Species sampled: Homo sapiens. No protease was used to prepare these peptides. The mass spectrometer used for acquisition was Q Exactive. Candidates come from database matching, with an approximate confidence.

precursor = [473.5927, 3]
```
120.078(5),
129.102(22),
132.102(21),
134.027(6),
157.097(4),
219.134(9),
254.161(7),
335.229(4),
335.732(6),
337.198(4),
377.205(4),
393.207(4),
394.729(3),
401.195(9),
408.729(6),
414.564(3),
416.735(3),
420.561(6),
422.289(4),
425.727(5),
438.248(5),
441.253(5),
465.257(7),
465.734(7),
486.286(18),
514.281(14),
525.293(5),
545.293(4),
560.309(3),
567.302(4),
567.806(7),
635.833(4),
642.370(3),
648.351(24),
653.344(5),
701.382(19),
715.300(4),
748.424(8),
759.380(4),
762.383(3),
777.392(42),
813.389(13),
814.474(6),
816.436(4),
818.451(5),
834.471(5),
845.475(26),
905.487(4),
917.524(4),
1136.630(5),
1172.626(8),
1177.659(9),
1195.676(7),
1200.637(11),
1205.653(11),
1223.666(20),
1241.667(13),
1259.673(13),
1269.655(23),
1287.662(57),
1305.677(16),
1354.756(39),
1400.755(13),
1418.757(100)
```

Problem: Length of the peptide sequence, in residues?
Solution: The peptide is 12 residues long.

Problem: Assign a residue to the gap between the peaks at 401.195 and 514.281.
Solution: Taking the difference yields 113.086, in agreement with leucine or isoleucine (L/I), residue mass 113.084.

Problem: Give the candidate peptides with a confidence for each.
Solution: RPM[Oxidation]IKEARMASL (prob. 0.99)

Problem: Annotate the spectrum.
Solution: 1418.757: precursor+ | 1287.662: b11+ | 777.392: y7+ | 648.351: y6+ | 1269.655: b11-H2O+ | 132.102: y1+ | 1223.666: b11-CH4SO+ | 486.286: a4+ | 514.281: b4+ | 1259.673: a11+ | 1200.637: b10+ | 219.134: y2+ | 401.195: b3+ | 254.161: b2+ | 1136.630: b10-CH4SO+ | 759.380: y7-H2O+ | 337.198: b3-CH4SO+ | 377.205: b6-H2O++ | 905.487: y8+ | 642.370: b5+

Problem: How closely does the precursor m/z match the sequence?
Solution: Theoretical m/z 473.5917; mass error +2.0 ppm.

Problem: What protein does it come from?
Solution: Protein ABHD18 (ABHD18, Q0P651), residues 130 to 141.

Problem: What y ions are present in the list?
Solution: y1, y2, y6, y7 and y8.

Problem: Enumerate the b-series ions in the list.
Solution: b2, b3, b4, b5, b10 and b11.